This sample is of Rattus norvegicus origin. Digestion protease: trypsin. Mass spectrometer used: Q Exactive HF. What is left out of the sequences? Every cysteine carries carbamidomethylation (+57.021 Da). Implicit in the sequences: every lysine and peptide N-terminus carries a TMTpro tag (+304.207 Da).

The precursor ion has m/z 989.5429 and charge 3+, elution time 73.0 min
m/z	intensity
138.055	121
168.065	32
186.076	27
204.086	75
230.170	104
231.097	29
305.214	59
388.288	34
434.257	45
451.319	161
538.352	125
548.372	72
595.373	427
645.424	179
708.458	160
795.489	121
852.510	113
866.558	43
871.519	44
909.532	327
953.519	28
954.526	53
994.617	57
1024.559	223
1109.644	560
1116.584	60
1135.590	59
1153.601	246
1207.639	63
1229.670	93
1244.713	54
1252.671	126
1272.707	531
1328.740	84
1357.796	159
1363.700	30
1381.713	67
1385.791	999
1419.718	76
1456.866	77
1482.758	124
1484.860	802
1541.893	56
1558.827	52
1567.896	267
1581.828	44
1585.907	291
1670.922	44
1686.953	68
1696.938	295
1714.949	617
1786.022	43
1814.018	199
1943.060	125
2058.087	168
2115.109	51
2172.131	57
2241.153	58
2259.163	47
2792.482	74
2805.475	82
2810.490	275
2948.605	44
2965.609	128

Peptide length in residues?
Length: 20 residues.

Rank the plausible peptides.
EKGADYLVTEVEN[Deamidated]GGSLGSK (very high, 99%)

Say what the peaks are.
internal TE: 231.097
cleaved tag: 305.214
b1: 434.257
y1: 451.319
y2: 538.352
y3: 595.373
y4: 708.458
y5: 795.489
y6: 852.510
b2: 866.558
y7: 909.532
b4: 994.617
y8: 1024.559
b5: 1109.644
y9-H2O: 1135.590
y9: 1153.601
a6: 1244.713
y10: 1252.671
b6: 1272.707
a7: 1357.796
y11-H2O: 1363.700
y11: 1381.713
b7: 1385.791
a8: 1456.866
y12: 1482.758
b8: 1484.860
b9-H2O: 1567.896
y13: 1581.828
b9: 1585.907
a10: 1686.953
b10-H2O: 1696.938
b10: 1714.949
a11: 1786.022
b11: 1814.018
b12: 1943.060
b13: 2058.087
b14: 2115.109
b15: 2172.131
b16-H2O: 2241.153
b16: 2259.163

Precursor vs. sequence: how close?
theoretical_mz=989.5428; error=+0.1 ppm.

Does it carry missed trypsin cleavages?
The chain stayed uncut after K2, which makes 1.